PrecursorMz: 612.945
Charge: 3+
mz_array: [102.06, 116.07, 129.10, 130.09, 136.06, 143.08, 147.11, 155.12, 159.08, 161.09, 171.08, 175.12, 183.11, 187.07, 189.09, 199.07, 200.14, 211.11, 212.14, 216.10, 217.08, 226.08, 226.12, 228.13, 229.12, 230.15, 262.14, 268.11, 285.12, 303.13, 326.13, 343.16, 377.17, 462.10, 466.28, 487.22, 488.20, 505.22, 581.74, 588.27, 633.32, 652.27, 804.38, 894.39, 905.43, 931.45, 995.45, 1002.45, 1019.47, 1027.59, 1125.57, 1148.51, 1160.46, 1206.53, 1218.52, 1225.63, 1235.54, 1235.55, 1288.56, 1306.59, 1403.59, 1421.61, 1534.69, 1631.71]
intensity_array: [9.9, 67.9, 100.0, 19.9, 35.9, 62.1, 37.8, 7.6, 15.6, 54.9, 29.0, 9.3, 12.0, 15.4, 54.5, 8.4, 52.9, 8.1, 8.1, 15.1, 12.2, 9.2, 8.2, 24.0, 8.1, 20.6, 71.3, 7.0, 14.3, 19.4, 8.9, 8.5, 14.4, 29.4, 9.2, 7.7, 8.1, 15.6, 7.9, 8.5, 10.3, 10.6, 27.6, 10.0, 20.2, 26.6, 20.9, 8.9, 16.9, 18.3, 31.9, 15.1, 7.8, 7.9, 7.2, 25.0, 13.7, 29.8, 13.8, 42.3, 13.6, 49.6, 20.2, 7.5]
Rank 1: STNLDASENTGNKQDDK
Conf.: 99%
Runners-up: none
Mods: none
Chemical formula: C71H117N23O34
Theoretical neutral mass: 1835.8133 Da
Matched intensity: 65%
Backbone bonds with an ion: 14 of 16
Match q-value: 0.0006
Source protein: Protein ELYS (AHCTF1, Q8WYP5)
Residues: 1908-1924
Precursor neutral mass: 1835.813 Da
Interpreted peaks: 102.06 is immonium E | 129.10 is y1-18 | 130.09 is y1-17 | 147.11 is y1 | 159.08 is internal-AS | 161.09 is a2 | 171.08 is b2-18 | 187.07 is internal-DA | 189.09 is b2 | 199.07 is internal-SE-18 | 200.14 is internal-NL-28 | 216.10 is internal-TN | 217.08 is internal-SE | 228.13 is internal-NL | 229.12 is internal-LD | 262.14 is y2 | 285.12 is b3-18 | 303.13 is b3 | 343.16 is internal-NLD | 377.17 is y3 | 487.22 is y4-18 | 488.20 is y4-17 | 505.22 is y4 | 633.32 is y5 | 804.38 is y7 | 905.43 is y8 | 1002.45 is y9-17 | 1019.47 is y9 | 1148.51 is y10 | 1218.52 is y11-17 | 1235.55 is y11 | 1288.56 is y12-18 | 1306.59 is y12 | 1403.59 is y13-18 | 1421.61 is y13 | 1534.69 is y14 | 1631.71 is y15-17

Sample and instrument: The specimen is from Homo sapiens. The sample: strain: HCT116 RAD21-mAID-mClover OsTIR1; material: chromatin-bound protein immunoprecipitate. Digestion: trypsin. Spectra were acquired on Q Exactive. Note that fragments of known charge are reported as if singly charged.